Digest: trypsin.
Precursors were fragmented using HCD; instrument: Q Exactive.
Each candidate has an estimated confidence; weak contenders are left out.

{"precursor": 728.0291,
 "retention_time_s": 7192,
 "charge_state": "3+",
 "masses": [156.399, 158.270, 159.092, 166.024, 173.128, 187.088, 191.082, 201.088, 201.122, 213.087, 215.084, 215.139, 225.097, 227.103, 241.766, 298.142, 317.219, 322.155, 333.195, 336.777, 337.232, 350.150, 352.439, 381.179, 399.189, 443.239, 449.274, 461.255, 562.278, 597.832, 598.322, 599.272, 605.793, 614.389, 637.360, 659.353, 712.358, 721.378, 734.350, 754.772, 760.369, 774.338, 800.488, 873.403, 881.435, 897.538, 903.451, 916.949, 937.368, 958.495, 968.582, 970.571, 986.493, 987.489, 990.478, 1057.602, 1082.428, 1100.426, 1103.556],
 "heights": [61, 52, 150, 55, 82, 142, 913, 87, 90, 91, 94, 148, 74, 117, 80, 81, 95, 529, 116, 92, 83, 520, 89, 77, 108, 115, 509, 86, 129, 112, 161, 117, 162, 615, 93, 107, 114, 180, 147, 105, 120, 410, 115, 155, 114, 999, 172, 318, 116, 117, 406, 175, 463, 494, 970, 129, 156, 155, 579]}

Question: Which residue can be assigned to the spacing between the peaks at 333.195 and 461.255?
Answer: The gap comes to 128.060. The residue that fits is glutamine (Q), residue mass 128.059.

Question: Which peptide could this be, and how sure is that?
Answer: YWAEISDTIISGTFHQWK
Chance of being right: 99%

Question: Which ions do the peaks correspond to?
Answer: immonium W = 159.092, a2 = 322.155, y2 = 333.195, b2 = 350.150, y3-H2O = 443.239, y3 = 461.255, internal-FHQW = 599.272, y11 2+ = 659.353, y13 2+ = 760.369, y15 2+ = 881.435, y7 = 903.451, y16 2+ = 916.949, y8 = 990.478, y9 = 1103.556

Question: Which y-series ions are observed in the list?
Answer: y2, y3, y7, y8, y9, y11, y13, y15 and y16.

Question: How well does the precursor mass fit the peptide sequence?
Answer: The calculated m/z equals 728.0250; accordingly, the error equals +5.7 ppm.

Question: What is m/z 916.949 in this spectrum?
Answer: The ion y16 2+ gives the peak at m/z 916.949; it corresponds to the last 16 residues (AEISDTIISGTFHQWK), charge 2+.